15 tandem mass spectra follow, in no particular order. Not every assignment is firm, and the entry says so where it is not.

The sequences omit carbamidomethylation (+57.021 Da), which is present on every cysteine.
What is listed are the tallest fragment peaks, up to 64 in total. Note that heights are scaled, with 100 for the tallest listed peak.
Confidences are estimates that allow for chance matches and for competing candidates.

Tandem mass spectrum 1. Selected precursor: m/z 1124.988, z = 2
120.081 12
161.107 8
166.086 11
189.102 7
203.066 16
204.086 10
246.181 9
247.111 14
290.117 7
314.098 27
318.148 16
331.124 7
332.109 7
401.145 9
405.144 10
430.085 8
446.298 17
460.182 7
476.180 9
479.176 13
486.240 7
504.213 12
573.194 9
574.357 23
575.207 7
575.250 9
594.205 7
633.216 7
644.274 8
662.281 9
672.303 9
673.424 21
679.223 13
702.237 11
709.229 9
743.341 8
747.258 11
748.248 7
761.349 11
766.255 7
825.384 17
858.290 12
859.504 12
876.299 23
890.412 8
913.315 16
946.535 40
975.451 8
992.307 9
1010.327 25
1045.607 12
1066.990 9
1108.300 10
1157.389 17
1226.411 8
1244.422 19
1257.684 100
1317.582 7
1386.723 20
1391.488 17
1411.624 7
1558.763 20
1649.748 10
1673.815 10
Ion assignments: y2 +VK 246.18; y4 +SL 446.30; y5 +Q 574.36; y6 +V 673.42; y7 +W 859.50; y8 +S 946.54; y9 +V 1045.61; y11 +PD 1257.68; y12 +E 1386.72; y14 +GD 1558.76; y15 +D 1673.82; b4-H3PO4 331.12; F immonium 120.08
Hits:
  SSSS(ph)FDGDEPDVSWVQSLVK [30%]
  S(ph)SSSFDGDEPDVSWVQSLVK [30%]
  SSS(ph)SFDGDEPDVSWVQSLVK [20%]
  SS(ph)SSFDGDEPDVSWVQSLVK [20%]
Localization is not certain.

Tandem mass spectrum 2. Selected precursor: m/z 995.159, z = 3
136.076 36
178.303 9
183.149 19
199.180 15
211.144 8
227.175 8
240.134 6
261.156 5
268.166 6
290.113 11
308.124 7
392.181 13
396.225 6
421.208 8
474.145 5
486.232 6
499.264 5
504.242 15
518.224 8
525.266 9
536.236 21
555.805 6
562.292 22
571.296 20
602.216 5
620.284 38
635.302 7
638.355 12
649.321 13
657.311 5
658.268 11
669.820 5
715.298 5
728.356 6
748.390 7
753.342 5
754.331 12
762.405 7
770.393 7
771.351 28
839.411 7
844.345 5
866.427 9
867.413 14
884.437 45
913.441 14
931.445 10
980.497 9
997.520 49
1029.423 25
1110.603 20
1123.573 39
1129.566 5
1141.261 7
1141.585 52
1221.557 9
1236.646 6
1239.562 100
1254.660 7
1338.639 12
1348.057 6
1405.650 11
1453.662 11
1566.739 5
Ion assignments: y3 +GGK 261.16; y6 +S(ph)SS 602.22; y7 +I 715.30; y8 +E 844.35; y10 +GQ 1029.42; y12 +PI 1239.56; y12^2 620.28; y13 +V 1338.64; y13^2 669.82; y14 +D 1453.66; y15 +L 1566.74; b2 +LI 227.18; b7 771.35; b8 +L 884.44; b9 +L 997.52; b10 +I 1110.60; b12 +GS 1254.66; y6-H3PO4 504.24; y10-H3PO4 931.45; y12-H3PO4 1141.59; y12-H2O 1221.56; y12-H3PO4^2 571.30; b7-H2O 753.34; b7-NH3 754.33; b8-H2O 866.43; b8-NH3 867.41; b9-NH3 980.50; b12-H2O 1236.65; a2 199.18; int PI-CO 183.15; int PI 211.14; int PIG 268.17; int GSY-H2O 290.11; int GSY 308.12; int YLD 392.18; int PIGQ 396.23; int IGSY 421.21; int NDDE 474.15; int PIGQE 525.27; int PIGQEI 638.36; Y immonium 136.08
Hits:
  LINDDEALLIGSYLDVPIGQEIS(ph)SSGGK [45%]
  LINDDEALLIGSYLDVPIGQEISSS(ph)GGK [30%]
  LINDDEALLIGSYLDVPIGQEISS(ph)SGGK [25%]
Localization is not certain.

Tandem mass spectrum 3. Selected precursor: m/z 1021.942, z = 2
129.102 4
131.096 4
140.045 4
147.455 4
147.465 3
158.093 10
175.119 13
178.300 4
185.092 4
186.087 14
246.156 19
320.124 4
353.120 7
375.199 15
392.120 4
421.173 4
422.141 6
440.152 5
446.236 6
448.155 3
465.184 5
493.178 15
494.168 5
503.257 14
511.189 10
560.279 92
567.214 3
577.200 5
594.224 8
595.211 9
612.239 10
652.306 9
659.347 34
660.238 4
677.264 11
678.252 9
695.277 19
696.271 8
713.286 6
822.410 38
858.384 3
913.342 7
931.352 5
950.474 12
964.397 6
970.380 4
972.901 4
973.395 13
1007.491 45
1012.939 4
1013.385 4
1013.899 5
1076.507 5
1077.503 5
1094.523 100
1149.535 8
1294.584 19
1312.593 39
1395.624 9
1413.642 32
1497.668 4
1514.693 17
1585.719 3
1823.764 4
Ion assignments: y1 +R 175.12; y2 +A 246.16; y3 +E 375.20; y4 +A 446.24; y5 +G 503.26; y6 +G 560.28; y7 +V 659.35; y8 +Y 822.41; y9 +Q 950.47; y10 +G 1007.49; y11 +S 1094.52; b2 +NA 186.09; y11-H2O 1076.51; y11-NH3 1077.50; b8-H2O 931.35; a2 158.09; parent-H2O^2 1012.94
Hits:
  NAHS(ph)ATTWSGQYVGGAEAR [75%]
  NAHSAT(ph)TWSGQYVGGAEAR [25%]
Localization is not certain.

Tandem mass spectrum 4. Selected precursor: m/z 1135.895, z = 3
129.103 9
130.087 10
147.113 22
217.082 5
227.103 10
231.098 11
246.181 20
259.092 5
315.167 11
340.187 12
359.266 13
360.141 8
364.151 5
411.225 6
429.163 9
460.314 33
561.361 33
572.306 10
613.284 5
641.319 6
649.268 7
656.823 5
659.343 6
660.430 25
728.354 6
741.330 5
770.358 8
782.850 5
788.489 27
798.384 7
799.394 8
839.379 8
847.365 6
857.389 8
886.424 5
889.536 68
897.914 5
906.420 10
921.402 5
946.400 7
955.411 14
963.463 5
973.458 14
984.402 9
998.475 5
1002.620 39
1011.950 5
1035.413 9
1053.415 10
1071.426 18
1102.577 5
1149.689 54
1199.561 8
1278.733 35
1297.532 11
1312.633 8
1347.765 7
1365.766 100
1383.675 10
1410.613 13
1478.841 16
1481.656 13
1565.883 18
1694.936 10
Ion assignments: y1 +K 147.11; y2 +V 246.18; y3 +L 359.27; y4 +T 460.31; y5 +T 561.36; y6 +V 660.43; y7 +Q 788.49; y8 +T 889.54; y9 +L 1002.62; y10 +F 1149.69; y11 +E 1278.73; y12 +S 1365.77; y13 +I 1478.84; y14 +S 1565.88; y15 +E 1694.94; b3 +NSL 315.17; b5 +KE 572.31; b6 +S 659.34; b9 +S(ph)AS 984.40; b12 +SPE 1297.53; b12^2 649.27; b13 +L 1410.61; b14 +A 1481.66; b14^2 741.33; y1-H2O 129.10; y1-NH3 130.09; y12-H2O 1347.77; b7-H3PO4 728.35; b8-H3PO4 799.39; b9-H3PO4 886.42; b10-H3PO4 973.46; b12-H3PO4 1199.56; b13-H3PO4 1312.63; b13-H3PO4^2 656.82; b14-H3PO4 1383.68; b15-H2O^2 782.85; b16-H2O^2 847.37; b18-H2O^2 955.41; b19-H2O^2 1011.95; int ES 217.08; int PE 227.10; int TE 231.10; int EE 259.09; int PEL 340.19; int TEE 360.14; int SEF 364.15; int PELA 411.23; int PELATE 641.32
Hits:
  NSLKESS(ph)ASSPELATEESISEFLTQVTTLVK [65%]
  NSLKES(ph)SASSPELATEESISEFLTQVTTLVK [15%]
  NSLKESSAS(ph)SPELATEESISEFLTQVTTLVK [10%]
  NSLKESSASS(ph)PELATEESISEFLTQVTTLVK [5%]
Localization is not certain.

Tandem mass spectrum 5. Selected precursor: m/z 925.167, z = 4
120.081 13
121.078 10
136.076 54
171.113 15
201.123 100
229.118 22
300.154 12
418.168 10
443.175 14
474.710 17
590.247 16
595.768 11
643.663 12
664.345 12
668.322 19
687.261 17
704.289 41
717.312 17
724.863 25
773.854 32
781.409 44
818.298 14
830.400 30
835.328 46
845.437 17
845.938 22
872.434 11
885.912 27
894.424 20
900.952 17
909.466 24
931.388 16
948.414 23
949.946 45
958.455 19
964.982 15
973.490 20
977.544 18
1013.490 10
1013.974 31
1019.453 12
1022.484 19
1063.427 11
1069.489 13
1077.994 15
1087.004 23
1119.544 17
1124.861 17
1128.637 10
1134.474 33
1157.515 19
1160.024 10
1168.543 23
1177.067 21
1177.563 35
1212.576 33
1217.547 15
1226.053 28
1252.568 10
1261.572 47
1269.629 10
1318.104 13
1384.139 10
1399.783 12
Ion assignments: no assignments
Hits: unidentified

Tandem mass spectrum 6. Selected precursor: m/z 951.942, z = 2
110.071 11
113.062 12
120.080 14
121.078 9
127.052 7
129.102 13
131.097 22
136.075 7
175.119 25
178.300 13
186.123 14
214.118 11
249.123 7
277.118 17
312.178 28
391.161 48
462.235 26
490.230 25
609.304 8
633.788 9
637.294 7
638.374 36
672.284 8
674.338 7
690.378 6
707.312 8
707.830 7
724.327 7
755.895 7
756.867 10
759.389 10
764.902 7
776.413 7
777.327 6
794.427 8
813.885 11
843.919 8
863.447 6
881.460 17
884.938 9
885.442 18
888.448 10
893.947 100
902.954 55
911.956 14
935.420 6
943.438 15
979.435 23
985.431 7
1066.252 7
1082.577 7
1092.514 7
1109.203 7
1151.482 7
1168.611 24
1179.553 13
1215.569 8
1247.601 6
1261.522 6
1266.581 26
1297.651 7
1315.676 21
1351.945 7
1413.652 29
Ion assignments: y1 +R 175.12; y2 +H 312.18; y5 +PTK 638.37; y8 +SSS(ph) 979.44; y9 +I 1092.51; y10 +S 1179.55; y11 +S 1266.58; y11^2 633.79; y12 +F 1413.65; y13^2 +V 756.87; y14^2 +N 813.89; b2 +FE 277.12; b3 +N 391.16; b4 +V 490.23; b5 +F 637.29; b6 +S 724.33; y7-H3PO4 794.43; y8-H3PO4 881.46; y11-H3PO4 1168.61; y12-H3PO4 1315.68; y14-H3PO4^2 764.90; a2 249.12; a4 462.24; a5 609.30; parent-H3PO4^2 902.95; parent-NH3^2 943.44; int NV-CO 186.12; int NV 214.12; H immonium 110.07; F immonium 120.08
Hits:
  FENVFSSISSS(ph)PTKHR [95%]
Molecular formula: C80H124N23O29P

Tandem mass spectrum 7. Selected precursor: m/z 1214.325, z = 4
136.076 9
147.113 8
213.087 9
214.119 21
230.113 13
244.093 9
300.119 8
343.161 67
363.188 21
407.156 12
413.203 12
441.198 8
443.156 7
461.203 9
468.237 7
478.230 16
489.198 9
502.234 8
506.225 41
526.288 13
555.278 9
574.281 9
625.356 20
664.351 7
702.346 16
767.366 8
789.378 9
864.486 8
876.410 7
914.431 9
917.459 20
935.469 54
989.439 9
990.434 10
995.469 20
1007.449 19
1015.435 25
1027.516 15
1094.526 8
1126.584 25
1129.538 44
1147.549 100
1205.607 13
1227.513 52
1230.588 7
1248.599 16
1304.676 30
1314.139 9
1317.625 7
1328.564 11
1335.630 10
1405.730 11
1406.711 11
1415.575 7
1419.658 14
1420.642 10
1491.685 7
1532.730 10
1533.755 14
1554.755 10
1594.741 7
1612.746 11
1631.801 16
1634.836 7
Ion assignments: no assignments
Hits: unknown

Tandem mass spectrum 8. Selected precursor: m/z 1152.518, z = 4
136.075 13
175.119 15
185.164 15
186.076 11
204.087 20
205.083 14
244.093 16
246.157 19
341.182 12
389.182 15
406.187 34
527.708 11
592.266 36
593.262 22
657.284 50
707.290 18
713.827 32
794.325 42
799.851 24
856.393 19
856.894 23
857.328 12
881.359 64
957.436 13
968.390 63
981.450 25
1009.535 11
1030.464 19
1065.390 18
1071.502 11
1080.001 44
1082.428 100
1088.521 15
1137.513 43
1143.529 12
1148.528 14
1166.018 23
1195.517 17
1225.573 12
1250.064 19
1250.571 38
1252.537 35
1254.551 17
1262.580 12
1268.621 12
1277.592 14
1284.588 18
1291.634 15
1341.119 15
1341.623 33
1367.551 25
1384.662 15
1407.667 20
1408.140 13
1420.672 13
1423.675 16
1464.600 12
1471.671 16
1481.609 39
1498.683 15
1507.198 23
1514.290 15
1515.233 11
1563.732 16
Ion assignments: y1 +R 175.12; y2 +A 246.16; y3 +C 406.19; y4 +W 592.27; y5 +D 707.29; y6 +S 794.33; y7 +S 881.36; y8 +S 968.39; y9 +N 1082.43; y10 +L 1195.52; y11 +G 1252.54; y12 +D 1367.55; y13 +N 1481.61; b6^2 389.18; b9^2 +S(ph)QL 593.26; b10^2 +Q 657.28; b11^2 +I 713.83; b13^2 +GD 799.85; b14^2 +I 856.39; b17^2 +SNF 1030.46; b18^2 +V 1080.00; b19^2 +D 1137.51; b20^2 +G 1166.02; b22^2 +PA 1250.06; b26^2 1471.67; b26^3 981.45; b27^2 +A 1507.20; b28^2 +L 1563.73; b8-H2O^2 527.71; b19-H3PO4^2 1088.52; b23-H2O^2 1284.59; b24-H2O^2 1341.12; b24-NH3^2 1341.62; b27-NH3^2 1498.68; int NE 244.09; b14^2 iso1 856.89; b22^2 iso1 1250.57
Hits:
  RRSFDDS(ph)QLQIGDISNFVDGPASLNEALNDGLNSSSDWCAR [60%]
  RRS(ph)FDDSQLQIGDISNFVDGPASLNEALNDGLNSSSDWCAR [40%]
Localization is not certain.

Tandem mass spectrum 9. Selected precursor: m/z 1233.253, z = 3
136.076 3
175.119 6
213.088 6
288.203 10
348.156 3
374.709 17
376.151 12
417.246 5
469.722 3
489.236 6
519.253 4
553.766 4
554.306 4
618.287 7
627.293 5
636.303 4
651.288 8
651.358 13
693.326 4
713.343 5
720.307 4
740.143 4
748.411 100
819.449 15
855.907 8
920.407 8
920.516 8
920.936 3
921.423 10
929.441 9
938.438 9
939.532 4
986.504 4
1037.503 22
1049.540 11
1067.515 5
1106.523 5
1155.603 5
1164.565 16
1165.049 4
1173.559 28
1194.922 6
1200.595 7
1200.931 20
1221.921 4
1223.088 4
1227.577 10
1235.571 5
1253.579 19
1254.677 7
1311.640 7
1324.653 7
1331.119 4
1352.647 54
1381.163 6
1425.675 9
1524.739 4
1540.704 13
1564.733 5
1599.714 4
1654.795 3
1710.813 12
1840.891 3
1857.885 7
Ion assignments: y1 +R 175.12; y2 +L 288.20; y3 +E 417.25; y4 +H 554.31; y5 +P 651.36; y6 +P 748.41; y6^2 374.71; y7 +A 819.45; y9 +ET 1049.54; y10 +D 1164.57; y11 +F 1311.64; y12 +N 1425.68; y12^2 713.34; y13 +D 1540.70; y15 +GL 1710.81; y15^2 855.91; y16 +F 1857.89; y16^2 929.44; y18^2 +YL 1067.52; y20^2 +PD 1173.56; y21^2 +V 1223.09; y23^2 +SE 1331.12; b5 651.29; b8 +SSI 938.44; b8^2 469.72; b9 +V 1037.50; b9^2 519.25; b11 +SE 1253.58; b11^2 627.29; b12 +V 1352.65; b14 +PD 1564.73; b16 +YL 1840.89; b16^2 920.94; y20-NH3^2 1165.05; b6-H2O 720.31; b9-H3PO4 939.53; b10-H2O 1106.52; b10-H2O^2 553.77; b11-H3PO4 1155.60; b11-H2O 1235.57; b11-H2O^2 618.29; b12-H3PO4 1254.68; a12 1324.65; parent-H3PO4^3 1200.60; parent-NH3^3 1227.58; int PD 213.09; int PDY 376.15; int PDYL 489.24; int PDYLF 636.30; int PDYLFG 693.33; Y immonium 136.08; parent-H3PO4^3 iso1 1200.93
Hits:
  VRS(ph)EVSSIVSEVPDYLFGLDNFDETAPPHELR [90%]
  VRSEVS(ph)SIVSEVPDYLFGLDNFDETAPPHELR [5%]
Localization is not certain.
Molecular formula: C161H246N41O57P

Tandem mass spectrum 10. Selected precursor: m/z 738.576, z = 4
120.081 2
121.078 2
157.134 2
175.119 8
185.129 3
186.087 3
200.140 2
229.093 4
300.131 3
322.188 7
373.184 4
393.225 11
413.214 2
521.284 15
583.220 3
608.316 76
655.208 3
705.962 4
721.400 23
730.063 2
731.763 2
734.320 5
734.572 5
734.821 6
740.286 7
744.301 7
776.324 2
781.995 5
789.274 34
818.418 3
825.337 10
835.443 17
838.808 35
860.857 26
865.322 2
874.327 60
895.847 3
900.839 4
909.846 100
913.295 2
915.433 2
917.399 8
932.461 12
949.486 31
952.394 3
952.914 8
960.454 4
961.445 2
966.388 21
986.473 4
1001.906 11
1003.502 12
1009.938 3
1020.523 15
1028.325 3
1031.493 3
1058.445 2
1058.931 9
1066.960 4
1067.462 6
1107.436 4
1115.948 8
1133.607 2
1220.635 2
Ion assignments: y1 +R 175.12; y2 +F 322.19; y3 +A 393.23; y4 +Q 521.28; y5 +S 608.32; y6 +L 721.40; y7 +N 835.44; y8 +N 949.49; y9 +A 1020.52; y10 +L 1133.61; b3 +TRD 373.18; b5 +S(ph)D 655.21; b7 +EE 913.30; b8 +D 1028.33; b11^2 +RDY 731.76; b12^2 +D 789.27; b13^2 +V 838.81; b14^2 +A 874.33; b14^3 583.22; b15^2 +A 909.85; b16^2 +L 966.39; b17^2 +A 1001.91; b18^2 +N 1058.93; b19^2 +N 1115.95; b19^3 744.30; b20^3 +L 782.00; y7-NH3 818.42; y8-NH3 932.46; y9-NH3 1003.50; b12-H3PO4^2 740.29; b14-H3PO4^2 825.34; b14-H2O^2 865.32; b15-H3PO4^2 860.86; b15-H2O^2 900.84; b16-H3PO4^2 917.40; b17-H3PO4^2 952.91; b18-H3PO4^2 1009.94; b19-H3PO4^2 1066.96; b19-NH3^2 1107.44; parent-NH3^4 734.32; int AL-CO 157.13; int AL 185.13; int AN 186.09; int NN 229.09; int ANN 300.13; int LANN 413.21; F immonium 120.08; parent-NH3^4 iso1 734.57; parent-NH3^4 iso2 734.82; b19-H3PO4^2 iso1 1067.46
Hits:
  TRDS(ph)DEEDRDYDVAALANNLSQAFR [95%]
Molecular formula: C118H184N37O50P

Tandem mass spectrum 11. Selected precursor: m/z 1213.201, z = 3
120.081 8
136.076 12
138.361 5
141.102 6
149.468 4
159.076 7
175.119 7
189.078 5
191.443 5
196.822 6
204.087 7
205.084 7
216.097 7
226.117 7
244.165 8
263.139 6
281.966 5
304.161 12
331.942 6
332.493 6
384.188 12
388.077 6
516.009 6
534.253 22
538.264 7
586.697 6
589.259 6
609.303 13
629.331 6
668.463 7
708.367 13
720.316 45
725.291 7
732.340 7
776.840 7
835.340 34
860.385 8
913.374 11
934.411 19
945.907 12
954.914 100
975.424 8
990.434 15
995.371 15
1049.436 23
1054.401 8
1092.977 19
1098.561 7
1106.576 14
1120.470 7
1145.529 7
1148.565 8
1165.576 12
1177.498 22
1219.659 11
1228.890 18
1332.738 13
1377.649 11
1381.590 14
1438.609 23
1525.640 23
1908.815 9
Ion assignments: no assignments
Hits: no confident match

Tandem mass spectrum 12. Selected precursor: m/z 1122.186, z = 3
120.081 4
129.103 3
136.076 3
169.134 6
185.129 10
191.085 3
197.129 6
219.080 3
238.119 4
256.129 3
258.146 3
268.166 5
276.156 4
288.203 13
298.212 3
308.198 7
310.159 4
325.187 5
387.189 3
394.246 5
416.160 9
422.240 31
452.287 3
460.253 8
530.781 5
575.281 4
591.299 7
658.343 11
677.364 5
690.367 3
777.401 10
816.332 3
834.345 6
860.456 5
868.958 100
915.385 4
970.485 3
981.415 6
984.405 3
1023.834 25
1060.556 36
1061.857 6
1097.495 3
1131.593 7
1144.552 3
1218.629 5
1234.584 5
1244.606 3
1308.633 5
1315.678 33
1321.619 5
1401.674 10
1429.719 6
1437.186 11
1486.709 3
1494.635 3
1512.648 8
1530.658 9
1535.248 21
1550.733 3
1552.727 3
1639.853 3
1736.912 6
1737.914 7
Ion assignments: y2 +EK 276.16; y5 +SVE 591.30; y6 +V 690.37; y7 +S 777.40; y10 +PSV 1060.56; y10^2 530.78; y11 +A 1131.59; y12 +S 1218.63; y13 +P 1315.68; y13^2 658.34; y14 +N 1429.72; y16 +PL 1639.85; y17 +P 1736.91; y17^2 868.96; b2 +SM 219.08; y1-H2O 129.10; y2-H2O 258.15; y3-H2O 387.19; b4-H3PO4 416.16; b8-H3PO4 834.35; b9-H3PO4 981.42; b14-H3PO4 1530.66; a2 191.09; int PSA-H2O 238.12; int PSA 256.13; int LPP 308.20; int PLN 325.19; int PPLN 422.24; F immonium 120.08; y17 iso1 1737.91
Hits:
  SMS(ph)QPSSFFSFDSLPPLNPSAPSVSVSVEEK [30%]
  SMSQPSS(ph)FFSFDSLPPLNPSAPSVSVSVEEK [25%]
  SMSQPS(ph)SFFSFDSLPPLNPSAPSVSVSVEEK [20%]
  S(ph)MSQPSSFFSFDSLPPLNPSAPSVSVSVEEK [10%]
Localization is not certain.

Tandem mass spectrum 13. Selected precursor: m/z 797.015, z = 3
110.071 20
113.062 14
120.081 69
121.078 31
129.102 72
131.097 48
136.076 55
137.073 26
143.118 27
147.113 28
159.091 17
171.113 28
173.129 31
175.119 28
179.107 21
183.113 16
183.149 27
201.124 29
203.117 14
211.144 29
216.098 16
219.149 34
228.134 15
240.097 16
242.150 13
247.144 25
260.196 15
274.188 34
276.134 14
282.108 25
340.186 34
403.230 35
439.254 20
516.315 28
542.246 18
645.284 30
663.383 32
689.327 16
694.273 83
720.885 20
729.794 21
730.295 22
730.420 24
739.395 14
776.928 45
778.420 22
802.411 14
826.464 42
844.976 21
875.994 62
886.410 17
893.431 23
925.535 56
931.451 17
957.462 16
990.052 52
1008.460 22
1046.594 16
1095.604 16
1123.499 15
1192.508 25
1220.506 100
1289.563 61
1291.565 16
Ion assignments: y1 +R 175.12; y2 +V 274.19; y3 +E 403.23; y4 +I 516.32; y5 +F 663.38; y7 +DD 893.43; y8 +D 1008.46; y9 +D 1123.50; y11^2 +PS(ph) 694.27; y12^2 +A 729.79; b2 +VF 247.14; b6 689.33; b7 +I 802.41; b8 +E 931.45; y10-H3PO4 1192.51; y11-H3PO4 1289.56; y11-H3PO4^2 645.28; a2 219.15; F immonium 120.08; y12^2 iso1 730.30
Hits:
  VFEQQGIEAPS(ph)DDDDFIEVR [99%]
Molecular formula: C100H150N25O41P

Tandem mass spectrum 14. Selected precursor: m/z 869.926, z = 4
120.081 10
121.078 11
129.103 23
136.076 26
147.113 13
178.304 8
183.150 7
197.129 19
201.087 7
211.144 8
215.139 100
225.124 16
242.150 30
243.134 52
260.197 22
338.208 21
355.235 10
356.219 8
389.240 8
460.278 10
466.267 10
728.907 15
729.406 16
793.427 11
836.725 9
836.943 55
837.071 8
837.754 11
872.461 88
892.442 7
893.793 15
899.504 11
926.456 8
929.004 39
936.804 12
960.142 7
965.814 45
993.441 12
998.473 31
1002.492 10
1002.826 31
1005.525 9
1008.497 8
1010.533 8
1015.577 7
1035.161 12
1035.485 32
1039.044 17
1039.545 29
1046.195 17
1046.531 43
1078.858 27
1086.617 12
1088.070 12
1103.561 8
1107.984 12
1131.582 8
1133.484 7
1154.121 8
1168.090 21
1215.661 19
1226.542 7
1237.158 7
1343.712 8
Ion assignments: y1 +K 147.11; y2 +L 260.20; y3 +E 389.24; y4 +A 460.28; y9 1015.58; y10 +A 1086.62; y11 +E 1215.66; y12 +Q 1343.71; y13^2 +L 728.91; y14^2 +E 793.43; y15^2 +S 836.94; y16^2 +A 872.46; y17^2 +L 929.00; y18^2 +Y 1010.53; y19^2 +G 1039.04; y20^2 +E 1103.56; y21^2 +E 1168.09; y24^3 +S(ph)FK 926.46; y26^3 +SE 998.47; y28^3 +LQ 1078.86; b2 +EI 243.13; b3 +L 356.22; y1-H2O 129.10; b2-H2O 225.12; b3-H2O 338.21; b4-H2O 466.27; a2 215.14; int EA 201.09; int LQ 242.15; int ILQ 355.24; F immonium 120.08; Y immonium 136.08; y13^2 iso1 729.41; y19^2 iso1 1039.55
Hits:
  EILQSES(ph)FKEEGYLASELQEAEKNALAELK [60%]
  EILQS(ph)ESFKEEGYLASELQEAEKNALAELK [35%]
Localization is not certain.

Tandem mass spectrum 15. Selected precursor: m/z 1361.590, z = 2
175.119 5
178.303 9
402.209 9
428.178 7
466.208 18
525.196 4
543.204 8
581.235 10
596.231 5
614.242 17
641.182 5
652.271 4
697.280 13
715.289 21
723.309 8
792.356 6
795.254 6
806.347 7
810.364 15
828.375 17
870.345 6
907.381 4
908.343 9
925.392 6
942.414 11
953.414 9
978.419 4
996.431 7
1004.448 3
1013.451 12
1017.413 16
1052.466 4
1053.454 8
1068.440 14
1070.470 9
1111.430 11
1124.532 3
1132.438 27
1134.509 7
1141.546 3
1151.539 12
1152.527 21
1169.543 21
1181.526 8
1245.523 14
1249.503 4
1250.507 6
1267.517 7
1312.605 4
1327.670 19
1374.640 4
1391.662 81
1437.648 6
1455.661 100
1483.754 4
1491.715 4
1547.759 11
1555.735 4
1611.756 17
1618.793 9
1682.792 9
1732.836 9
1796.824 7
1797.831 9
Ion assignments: y1 +R 175.12; y4 +SGM(ox) 466.21; y5 +D 581.24; y6 +A 652.27; y7 +A 723.31; y8 +M(ox) 870.35; y9 +F 1017.41; y10 +D 1132.44; y11 +I 1245.52; y13 +PL 1455.66; y15 +GV 1611.76; y16 +A 1682.79; y17 +N 1796.82; b6 641.18; b11 1111.43; b13 +GV 1267.52; y4-CH4SO 402.21; y8-CH4SO 806.35; y9-CH4SO 953.41; y10-CH4SO 1068.44; y11-CH4SO 1181.53; y13-CH4SO 1391.66; y13-H2O 1437.65; y15-CH4SO 1547.76; y16-CH4SO 1618.79; y17-CH4SO 1732.84; b5-H3PO4 428.18; b6-H3PO4 543.20; b7-H3PO4 614.24; b8-H3PO4 715.29; b8-H2O 795.25; b9-H3PO4 828.38; b9-H2O 908.34; b10-H3PO4 942.41; b11-H3PO4 1013.45; b12-H3PO4 1070.47; b13-H3PO4 1169.54; b13-H2O 1249.50; parent-H3PO4^2 1312.61; y17 iso1 1797.83
Hits:
  GAES(ph)TDATLNAGVPLIDFM(ox)AADSGM(ox)R [60%]
  GAEST(ph)DATLNAGVPLIDFM(ox)AADSGM(ox)R [35%]
Localization is not certain.

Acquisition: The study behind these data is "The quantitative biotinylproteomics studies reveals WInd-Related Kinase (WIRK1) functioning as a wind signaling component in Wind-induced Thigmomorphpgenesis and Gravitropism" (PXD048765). The specimen is from Arabidopsis thaliana. Acquisition was done on Orbitrap Fusion Lumos.